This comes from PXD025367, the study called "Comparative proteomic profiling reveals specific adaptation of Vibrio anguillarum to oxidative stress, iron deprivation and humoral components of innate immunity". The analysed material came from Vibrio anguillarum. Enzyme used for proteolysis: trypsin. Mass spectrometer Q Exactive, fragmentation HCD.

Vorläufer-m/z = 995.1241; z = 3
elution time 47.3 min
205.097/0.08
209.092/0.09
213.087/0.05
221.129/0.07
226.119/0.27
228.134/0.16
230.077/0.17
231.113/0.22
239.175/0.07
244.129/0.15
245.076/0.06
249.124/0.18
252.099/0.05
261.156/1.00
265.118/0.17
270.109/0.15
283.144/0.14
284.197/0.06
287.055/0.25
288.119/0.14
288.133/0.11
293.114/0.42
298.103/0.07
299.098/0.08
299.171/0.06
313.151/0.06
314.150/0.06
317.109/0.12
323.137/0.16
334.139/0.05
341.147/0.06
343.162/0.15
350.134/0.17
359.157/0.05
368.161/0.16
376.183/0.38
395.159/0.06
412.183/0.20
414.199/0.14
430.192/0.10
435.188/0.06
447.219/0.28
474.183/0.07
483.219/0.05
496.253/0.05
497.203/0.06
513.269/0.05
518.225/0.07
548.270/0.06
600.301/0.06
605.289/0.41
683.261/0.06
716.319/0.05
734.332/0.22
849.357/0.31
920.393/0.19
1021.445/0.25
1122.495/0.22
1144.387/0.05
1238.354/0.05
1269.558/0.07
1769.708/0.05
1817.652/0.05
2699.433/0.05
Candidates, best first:
  VAINDSLYGVGFYEGEFTTADEGTADNK | firm, 99%
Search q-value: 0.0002
Source protein: Porin OmpU (ompU, A0ABD4QS01)
Measured neutral mass: 2982.350 Da
Fragment ions: [(205.097, "int. GF"), (221.129, "int. FT-CO"), (228.134, "int. IN"), (230.077, "int. ND"), (231.113, "int. FT-H2O"), (244.129, "y2-NH3"), (245.076, "int. DE"), (249.124, "int. FT"), (261.156, "y2"), (265.118, "int. YE-CO"), (270.109, "int. TAD-H2O"), (284.197, "b3"), (288.119, "int. TAD"), (293.114, "int. YE"), (299.098, "int. NDS-H2O"), (299.171, "int. AIN"), (317.109, "int. NDS"), (334.139, "int. GEF"), (343.162, "int. IND"), (350.134, "int. YEG"), (359.157, "y3-NH3"), (368.161, "int. GFY"), (376.183, "y3"), (414.199, "int. AIND"), (430.192, "y4-NH3"), (435.188, "int. GEFT"), (447.219, "y4"), (497.203, "int. GFYE"), (513.269, "b5"), (548.270, "y5"), (600.301, "b6"), (605.289, "y6"), (716.319, "y7-H2O"), (734.332, "y7"), (849.357, "y8"), (920.393, "y9"), (1021.445, "y10"), (1122.495, "y11"), (1269.558, "y12")]